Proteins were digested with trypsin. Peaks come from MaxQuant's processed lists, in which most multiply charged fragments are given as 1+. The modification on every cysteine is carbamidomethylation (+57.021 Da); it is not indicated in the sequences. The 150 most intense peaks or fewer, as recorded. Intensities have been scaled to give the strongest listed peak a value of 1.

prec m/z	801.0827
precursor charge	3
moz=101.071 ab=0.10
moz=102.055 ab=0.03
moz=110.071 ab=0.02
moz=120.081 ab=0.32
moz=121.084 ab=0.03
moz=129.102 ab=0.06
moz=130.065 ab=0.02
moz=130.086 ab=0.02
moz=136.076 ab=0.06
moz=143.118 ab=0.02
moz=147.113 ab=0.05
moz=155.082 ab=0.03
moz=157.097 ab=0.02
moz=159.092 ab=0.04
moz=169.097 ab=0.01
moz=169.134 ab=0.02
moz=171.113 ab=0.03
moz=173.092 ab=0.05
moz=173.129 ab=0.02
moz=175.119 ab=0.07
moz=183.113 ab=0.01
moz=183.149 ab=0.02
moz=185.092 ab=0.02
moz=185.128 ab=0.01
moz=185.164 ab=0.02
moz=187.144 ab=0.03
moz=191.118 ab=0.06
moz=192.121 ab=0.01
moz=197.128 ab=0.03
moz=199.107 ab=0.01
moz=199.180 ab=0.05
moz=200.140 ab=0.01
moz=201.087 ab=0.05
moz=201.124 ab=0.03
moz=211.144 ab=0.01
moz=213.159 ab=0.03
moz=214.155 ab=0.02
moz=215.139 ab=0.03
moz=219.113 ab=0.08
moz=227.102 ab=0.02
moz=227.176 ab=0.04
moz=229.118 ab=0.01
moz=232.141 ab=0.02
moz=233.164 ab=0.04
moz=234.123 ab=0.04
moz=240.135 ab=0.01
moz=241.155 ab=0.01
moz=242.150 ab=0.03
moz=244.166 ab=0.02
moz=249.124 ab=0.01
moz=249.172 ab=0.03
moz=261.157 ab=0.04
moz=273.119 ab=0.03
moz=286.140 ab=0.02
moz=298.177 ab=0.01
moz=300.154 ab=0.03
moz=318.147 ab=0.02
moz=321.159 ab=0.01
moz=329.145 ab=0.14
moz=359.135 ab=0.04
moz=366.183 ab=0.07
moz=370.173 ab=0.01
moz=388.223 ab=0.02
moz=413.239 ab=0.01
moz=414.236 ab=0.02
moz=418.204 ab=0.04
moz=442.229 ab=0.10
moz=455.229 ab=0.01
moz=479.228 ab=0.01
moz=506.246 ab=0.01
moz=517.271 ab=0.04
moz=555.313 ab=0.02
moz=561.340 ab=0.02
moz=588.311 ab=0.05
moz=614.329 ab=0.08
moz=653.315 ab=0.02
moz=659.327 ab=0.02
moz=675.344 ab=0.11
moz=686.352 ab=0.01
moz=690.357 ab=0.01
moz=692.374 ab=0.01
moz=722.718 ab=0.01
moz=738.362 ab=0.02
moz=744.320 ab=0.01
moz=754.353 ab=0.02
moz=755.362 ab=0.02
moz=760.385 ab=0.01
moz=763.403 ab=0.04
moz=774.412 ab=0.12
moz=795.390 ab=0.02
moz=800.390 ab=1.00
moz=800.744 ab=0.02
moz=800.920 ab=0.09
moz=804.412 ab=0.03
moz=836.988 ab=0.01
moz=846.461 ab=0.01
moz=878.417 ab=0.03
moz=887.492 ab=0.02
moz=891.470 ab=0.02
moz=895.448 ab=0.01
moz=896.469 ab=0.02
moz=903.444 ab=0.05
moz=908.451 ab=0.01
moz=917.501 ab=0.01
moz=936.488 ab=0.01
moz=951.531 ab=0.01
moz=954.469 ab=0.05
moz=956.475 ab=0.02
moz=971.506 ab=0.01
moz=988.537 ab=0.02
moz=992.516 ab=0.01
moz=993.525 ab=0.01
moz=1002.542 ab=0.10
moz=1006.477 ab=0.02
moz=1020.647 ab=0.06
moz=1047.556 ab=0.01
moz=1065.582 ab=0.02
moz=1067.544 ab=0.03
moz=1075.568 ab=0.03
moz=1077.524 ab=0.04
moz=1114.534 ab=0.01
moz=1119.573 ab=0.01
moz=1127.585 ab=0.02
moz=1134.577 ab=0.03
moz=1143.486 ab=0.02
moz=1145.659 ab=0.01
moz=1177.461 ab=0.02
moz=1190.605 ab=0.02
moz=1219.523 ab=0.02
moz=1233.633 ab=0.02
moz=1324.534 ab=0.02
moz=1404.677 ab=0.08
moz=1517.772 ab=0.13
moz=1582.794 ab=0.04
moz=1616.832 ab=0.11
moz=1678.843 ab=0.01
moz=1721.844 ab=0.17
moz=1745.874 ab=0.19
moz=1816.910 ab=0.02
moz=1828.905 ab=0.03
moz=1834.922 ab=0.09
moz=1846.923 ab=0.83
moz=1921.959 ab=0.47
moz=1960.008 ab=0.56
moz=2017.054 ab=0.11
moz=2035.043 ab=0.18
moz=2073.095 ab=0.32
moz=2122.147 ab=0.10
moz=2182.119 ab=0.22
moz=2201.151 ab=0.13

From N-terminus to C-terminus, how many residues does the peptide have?
The peptide is 23 residues long.

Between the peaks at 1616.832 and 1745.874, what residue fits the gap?
That is a gap of 129.042, so it matches glutamate (E) (residue mass 129.043).

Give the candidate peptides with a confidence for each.
* AEQLITEVLSEADSGGSGLVNRR - 99%

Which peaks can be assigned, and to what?
y18: 1846.923
y19: 1960.008
y20: 2073.095
y17: 1745.874
b3: 329.145
y15: 1517.772
y21: 2201.151
y16: 1616.832
y10: 1002.542
immonium Q: 101.071
b4: 442.229
y14: 1404.677
y1: 175.119
a2: 173.092
b2: 201.087
LI-CO internal: 199.180
LI internal: 227.176
GL internal: 171.113
VL internal: 213.159
IT-H2O internal: 197.128
IT-CO internal: 187.144
immonium E: 102.055
y18-H2O: 1828.905
LS internal: 201.124
IT internal: 215.139
QL internal: 242.150
a4: 414.236
GL-CO internal: 143.118
LS-CO internal: 173.129
VL-CO internal: 185.164
QL-CO internal: 214.155
y13(2+): 659.327
b5: 555.313
EV internal: 229.118
LS-H2O internal: 183.113
y19-H2O(2+): 971.506

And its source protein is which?
Far upstream element-binding protein 2 isoform X1 (LOC104224001, A0A1U7W9G6, Nicotiana sylvestris), residues 187 to 209 (not unique: other genes encoding it, 2).